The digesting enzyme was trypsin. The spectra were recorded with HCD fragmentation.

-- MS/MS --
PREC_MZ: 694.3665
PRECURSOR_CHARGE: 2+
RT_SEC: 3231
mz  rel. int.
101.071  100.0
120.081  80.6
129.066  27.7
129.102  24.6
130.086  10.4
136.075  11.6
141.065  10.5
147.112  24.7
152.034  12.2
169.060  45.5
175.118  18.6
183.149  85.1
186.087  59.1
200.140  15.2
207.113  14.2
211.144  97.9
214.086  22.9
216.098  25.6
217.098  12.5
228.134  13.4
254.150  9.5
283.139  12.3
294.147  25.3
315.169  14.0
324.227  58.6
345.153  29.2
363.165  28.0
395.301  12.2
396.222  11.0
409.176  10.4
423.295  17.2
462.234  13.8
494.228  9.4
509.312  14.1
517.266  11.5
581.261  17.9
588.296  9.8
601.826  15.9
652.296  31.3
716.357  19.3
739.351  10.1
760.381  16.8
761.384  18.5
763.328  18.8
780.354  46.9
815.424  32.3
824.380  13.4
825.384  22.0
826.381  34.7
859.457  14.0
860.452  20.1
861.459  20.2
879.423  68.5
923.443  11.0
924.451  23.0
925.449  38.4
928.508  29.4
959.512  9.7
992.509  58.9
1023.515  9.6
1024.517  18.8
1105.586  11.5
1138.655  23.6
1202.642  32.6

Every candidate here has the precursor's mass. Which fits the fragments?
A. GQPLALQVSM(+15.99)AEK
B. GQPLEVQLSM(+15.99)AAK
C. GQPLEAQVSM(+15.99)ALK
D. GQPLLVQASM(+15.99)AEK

D - GQPLLVQASM(+15.99)AEK.

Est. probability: 99%
Annotated peaks:
101.07: immonium Q
129.10: y1-H2O
130.09: y1-NH3
147.11: y1
169.06: b2-NH3
186.09: b2
283.14: b3
324.23: internal PLL
396.22: b4
423.30: internal PLLV
494.23: y4
509.31: b5
581.26: y5
588.30: y6-CH4SO
601.83: y11++
652.30: y6
716.36: y7-CH4SO
763.33: y7-NH3
780.35: y7
815.42: y8-CH4SO
879.42: y8
928.51: y9-CH4SO
992.51: y9
1024.52: b10-NH3
1105.59: y10
1202.64: y11